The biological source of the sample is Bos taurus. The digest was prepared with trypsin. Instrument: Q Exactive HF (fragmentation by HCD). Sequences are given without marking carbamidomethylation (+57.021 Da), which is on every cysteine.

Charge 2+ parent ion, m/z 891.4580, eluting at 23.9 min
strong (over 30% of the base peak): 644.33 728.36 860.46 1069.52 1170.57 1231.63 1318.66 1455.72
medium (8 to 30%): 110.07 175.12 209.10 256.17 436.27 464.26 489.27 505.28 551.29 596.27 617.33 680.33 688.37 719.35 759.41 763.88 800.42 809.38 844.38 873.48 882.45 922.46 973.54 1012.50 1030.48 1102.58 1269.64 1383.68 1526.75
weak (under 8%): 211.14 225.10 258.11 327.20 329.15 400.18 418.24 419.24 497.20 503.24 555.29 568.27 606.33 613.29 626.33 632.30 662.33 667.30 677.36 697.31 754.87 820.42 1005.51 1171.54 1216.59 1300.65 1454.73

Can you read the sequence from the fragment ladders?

Given a precursor m/z of 891.4580 and a charge of 2+, the neutral mass equals 1780.901 Da.

y ions, from the C-terminus, starting at water plus a proton (19.018):
y1 175.12: +156.10 = R
y ion 418.24: +243.12 = a gap that could be D + K, or G + W, or R + S
y ion 489.27: +71.03 = A
y ion 617.33: +128.06 = Q
y ion 688.37: +71.04 = A
y ion 759.41: +71.04 = A
y ion 860.46: +101.05 = T
y ion 973.54: +113.08 = L/I
y ion 1102.58: +129.04 = E
y ion 1231.63: +129.05 = E
y ion 1318.66: +87.03 = S
y ion 1455.72: +137.06 = H
y ion 1526.75: +71.03 = A
Gap between the last y ion and the whole peptide (MH+): 255.16 = a gap that could be R + V

Here is the b series, read from the N-terminus and starting from a proton (1.007):
b ion 256.17: +255.16 = a gap that could be R + V
b ion 327.20: +71.03 = A
b ion 464.26: +137.06 = H
b ion 551.29: +87.03 = S
b ion 680.33: +129.04 = E
b ion 809.38: +129.05 = E
b ion 922.46: +113.08 = L/I

These singly charged ions give only part of the sequence: <255.16>AHSEELTAAQA<243.12>R. L = Leu or Ile.

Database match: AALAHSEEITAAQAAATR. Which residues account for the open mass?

AAL accounts for the 255.16 gap (calc. 255.158).
AAT accounts for the 243.12 gap (calc. 243.122).
The whole peptide comes to 1780.907 Da, against 1780.901 measured.

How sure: firm, 99%
Assigned peaks:
mz,ion
1318.66,y13
728.36,y14 2+
860.46,y9
1231.63,y12
1455.72,y14
1102.58,y11
882.45,prec-H2O 2+
110.07,imm H
464.26,b5
973.54,y10
256.17,b3
436.27,a5
759.41,y8
719.35,y14-H2O 2+
809.38,b8
551.29,b6
688.37,y7
763.88,y15 2+
175.12,y1
922.46,b9
617.33,y6
209.10,internal-AH
489.27,y5
1526.75,y15
680.33,b7
820.42,y16 2+
1300.65,y13-H2O
225.10,internal-HS
327.20,b4
418.24,y4
754.87,y15-H2O 2+
662.33,b7-H2O
Looks chimeric with: GAEAANVTGPDGVPVEGSR, charge 2, m/z 891.93; its peaks: b3 258.11, b4 329.15, b7 613.29, y6 644.33, y8 800.42, y10 1012.50, y11 1069.52, y12 1170.57, y13 1269.64, y14 1383.68, y15 1454.73